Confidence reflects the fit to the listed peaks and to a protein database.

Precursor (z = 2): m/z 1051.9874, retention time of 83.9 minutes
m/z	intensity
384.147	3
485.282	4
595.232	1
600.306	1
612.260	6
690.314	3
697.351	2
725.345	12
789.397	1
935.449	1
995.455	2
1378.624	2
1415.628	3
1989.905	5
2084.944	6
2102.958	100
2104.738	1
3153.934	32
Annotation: b4 = 384.147; y4 = 485.282; b6-NH3 = 595.232; y5 = 600.306; b6 = 612.260; a7 = 697.351; b7 = 725.345; y8 = 935.449; y11 = 1378.624; prec = 2102.958
Candidate sequences:
* NPDGLDLPWC[Carbamidomethyl]FTSDPNVR (probable)
PTMs: carbamidomethylation on C10 | Monoisotopic mass: 2101.9527 Da | Mass error: +3.6 ppm | Explained intensity: 71% | Cleavages seen: 6 of 17 | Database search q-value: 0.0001 | Measured neutral mass: 2101.960 Da

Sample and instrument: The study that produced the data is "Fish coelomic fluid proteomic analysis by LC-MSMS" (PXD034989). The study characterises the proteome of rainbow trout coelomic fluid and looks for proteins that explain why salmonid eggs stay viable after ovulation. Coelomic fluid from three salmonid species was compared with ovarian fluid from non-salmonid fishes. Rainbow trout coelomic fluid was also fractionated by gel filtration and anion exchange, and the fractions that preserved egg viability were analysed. Enzyme: trypsin. The instrument used was timsTOF Pro.